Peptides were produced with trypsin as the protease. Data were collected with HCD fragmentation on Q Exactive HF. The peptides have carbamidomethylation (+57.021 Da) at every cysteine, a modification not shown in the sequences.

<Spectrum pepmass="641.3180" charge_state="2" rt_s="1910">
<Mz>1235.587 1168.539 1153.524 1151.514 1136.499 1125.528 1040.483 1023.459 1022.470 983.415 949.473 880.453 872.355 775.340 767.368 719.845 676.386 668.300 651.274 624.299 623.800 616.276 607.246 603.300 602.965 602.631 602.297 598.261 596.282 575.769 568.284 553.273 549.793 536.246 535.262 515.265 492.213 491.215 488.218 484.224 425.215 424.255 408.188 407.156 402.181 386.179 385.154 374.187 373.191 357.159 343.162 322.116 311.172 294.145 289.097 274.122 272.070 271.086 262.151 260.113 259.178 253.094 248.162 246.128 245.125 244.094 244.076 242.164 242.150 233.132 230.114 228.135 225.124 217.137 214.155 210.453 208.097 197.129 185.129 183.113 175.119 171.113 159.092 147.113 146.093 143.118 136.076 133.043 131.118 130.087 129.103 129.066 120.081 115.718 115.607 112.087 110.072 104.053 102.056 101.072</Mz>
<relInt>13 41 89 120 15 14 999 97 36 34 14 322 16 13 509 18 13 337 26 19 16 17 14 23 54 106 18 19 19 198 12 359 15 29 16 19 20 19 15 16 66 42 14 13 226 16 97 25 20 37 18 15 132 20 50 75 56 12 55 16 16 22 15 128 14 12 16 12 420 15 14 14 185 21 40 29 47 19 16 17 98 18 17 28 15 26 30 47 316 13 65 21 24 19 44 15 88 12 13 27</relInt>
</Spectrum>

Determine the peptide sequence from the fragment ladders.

In neutral form, the 2+ precursor at m/z 641.3180 has a mass of 1280.621 Da.

The y series is read from the C-terminus and starts from water plus a proton (19.018):
y1 175.119: +156.101 = R
y2 262.151: +87.032 = S
y3 425.215: +163.064 = Y
y4 553.273: +128.058 = Q
y5 668.300: +115.027 = D
y6 767.368: +99.068 = V
y7 880.453: +113.085 = L/I
y8 1040.483: +160.030 = C(+57.02)
y9 1168.539: +128.056 = Q
Step from the last y ion to MH+: 113.09 = L/I

b fragments, read from the N-terminus, starting with one proton (1.007):
b2 242.150: +241.143 = possibly L/I + Q
b3 402.181: +160.031 = C(+57.02)
b4 515.265: +113.084 = L/I

So the match is IQCIVDQYSR, and its mass works out to 1280.618 Da. The ladders do not distinguish L from I.

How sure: almost certain
Peak identities:
1040.483  y8
767.368  y6
242.150  b2
553.273  y4
668.300  y5
880.453  y7
402.181  b3
575.769  y9-H2O++
225.124  b2-NH3
246.128  CI-CO internal
1151.514  y9-NH3
175.119  y1
1023.459  y8-NH3
385.154  b3-NH3
274.122  CI internal
425.215  y3
262.151  y2
289.097  QC internal
133.043  immonium C(cam)
1168.539  y9
214.155  a2
1022.470  y8-H2O
136.076  immonium Y
536.246  y4-NH3
101.072  immonium Q
651.274  y5-NH3
374.187  a3
373.191  CIV internal
515.265  b4
343.162  VDQ internal
535.262  y4-H2O
488.218  CIVD internal
112.087  immonium R-NH3
245.125  y2-NH3
408.188  y3-NH3
407.156  DQY internal
244.094  DQ internal